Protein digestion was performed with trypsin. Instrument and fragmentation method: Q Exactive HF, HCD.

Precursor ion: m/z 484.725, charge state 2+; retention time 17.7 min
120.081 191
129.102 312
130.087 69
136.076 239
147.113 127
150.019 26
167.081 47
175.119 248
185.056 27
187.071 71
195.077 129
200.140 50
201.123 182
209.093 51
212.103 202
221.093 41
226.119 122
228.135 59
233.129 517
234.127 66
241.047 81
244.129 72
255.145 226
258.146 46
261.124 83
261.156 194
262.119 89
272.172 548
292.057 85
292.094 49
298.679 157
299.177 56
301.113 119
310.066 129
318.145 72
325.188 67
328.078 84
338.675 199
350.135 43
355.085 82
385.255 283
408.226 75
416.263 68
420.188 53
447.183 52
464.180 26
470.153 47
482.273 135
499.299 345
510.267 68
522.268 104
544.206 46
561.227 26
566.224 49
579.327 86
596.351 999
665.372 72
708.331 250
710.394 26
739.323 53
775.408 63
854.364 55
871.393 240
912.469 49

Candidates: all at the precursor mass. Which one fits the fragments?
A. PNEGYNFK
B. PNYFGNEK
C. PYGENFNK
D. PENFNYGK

C
Ion matches (b and y): 5 for A, 3 for B, 10 for C and 2 for D.

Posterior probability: 99%
Peak labels:
a2	233.129
y1-H2O	129.102
y6	708.331
y7	871.393
Imm-Y	136.076
y2	261.156
Imm-F	120.081
y1	147.113
internal-GEN	301.113
y4	522.268
b2	261.124
y3	408.226
y2-NH3	244.129
b3	318.145
y1-NH3	130.087
y7-NH3	854.364
b4	447.183
b5-NH3	544.206
internal-YGE	350.135
b5	561.227
internal-YGEN	464.180